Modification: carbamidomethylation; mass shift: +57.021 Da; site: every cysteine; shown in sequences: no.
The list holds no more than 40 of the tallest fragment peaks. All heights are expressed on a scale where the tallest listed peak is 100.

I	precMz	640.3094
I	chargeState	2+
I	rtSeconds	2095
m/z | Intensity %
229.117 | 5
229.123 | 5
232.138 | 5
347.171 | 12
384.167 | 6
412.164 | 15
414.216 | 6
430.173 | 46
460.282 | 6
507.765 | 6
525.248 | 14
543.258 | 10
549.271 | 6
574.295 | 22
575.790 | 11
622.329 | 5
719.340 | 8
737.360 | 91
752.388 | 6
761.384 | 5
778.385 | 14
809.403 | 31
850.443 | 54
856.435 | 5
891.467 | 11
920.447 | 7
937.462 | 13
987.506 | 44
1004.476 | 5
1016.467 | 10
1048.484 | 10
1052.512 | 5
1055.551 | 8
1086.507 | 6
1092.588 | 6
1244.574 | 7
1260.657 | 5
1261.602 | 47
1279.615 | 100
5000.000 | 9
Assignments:
ion	m/z
y(2)	232.138
y(3)	347.171
y(5)	574.295
y(6)	737.360
y(7)	850.443
y(8)	987.506
y(9)(2+)	575.790
b(3)	430.173
b(4)	543.258
b(8)	1048.484
y(6)-18	719.340
b(3)-18	412.164
b(4)-18	525.248
p	1279.615
internal LD	229.117
internal YHI	414.216
Peptide candidates: {"EYHIYNLDGR": "99%"}
PTMs: none
Chemical formula: C57H82N16O18
Precursor error: +3.9 ppm
Explained intensity: 66%
Cleavages seen: 7 of 9
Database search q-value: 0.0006
Order not fixed by the main ion series: N6-L7, G9-R10

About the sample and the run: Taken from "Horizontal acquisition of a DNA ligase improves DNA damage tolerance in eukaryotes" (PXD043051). Sample species: Adineta vaga. The sample: material: whole animal soluble protein extract. Enzyme: trypsin. What were the spectra measured on? timsTOF Pro.